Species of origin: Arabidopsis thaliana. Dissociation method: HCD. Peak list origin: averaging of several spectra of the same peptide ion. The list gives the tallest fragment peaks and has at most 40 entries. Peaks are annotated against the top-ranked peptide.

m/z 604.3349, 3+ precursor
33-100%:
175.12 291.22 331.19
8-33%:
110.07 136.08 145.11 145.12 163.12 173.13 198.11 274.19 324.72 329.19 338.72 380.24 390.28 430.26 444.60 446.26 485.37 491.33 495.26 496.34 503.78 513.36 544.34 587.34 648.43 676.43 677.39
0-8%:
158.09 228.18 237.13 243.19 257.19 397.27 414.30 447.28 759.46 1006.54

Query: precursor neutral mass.
First m/z − 1.00728, then × 3: 1809.983 Da.

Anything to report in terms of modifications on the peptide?
Yes, the peptide is modified: an iTRAQ 4-plex tag on the N-terminus and an iTRAQ 4-plex tag on K13.

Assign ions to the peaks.
136.08 imm. Y
145.11 intact tag
257.19 b3²⁺
274.19 y1-NH3
291.22 y1
338.72 b4²⁺
380.24 b5-H2O²⁺
390.28 y2
397.27 b2-NH3
414.30 b2
446.26 b6²⁺
485.37 a3
491.33 y3
495.26 b7-NH3²⁺
496.34 b3-NH3
503.78 b7²⁺
513.36 b3
648.43 a4
676.43 b4
677.39 y5
759.46 b5-H2O
1006.54 b7

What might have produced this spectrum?
(itraq4)-RLVYTNDQGETVK(itraq4)
ID confidence: 99%
Next best: none found

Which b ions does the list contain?
b2, b3, b4, b6 and b7.

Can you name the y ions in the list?
y1, y2, y3 and y5.

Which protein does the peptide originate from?
Ferredoxin--NADP reductase, leaf isozyme 2, chloroplastic (LFNR2, Q8W493), residues 172 to 184.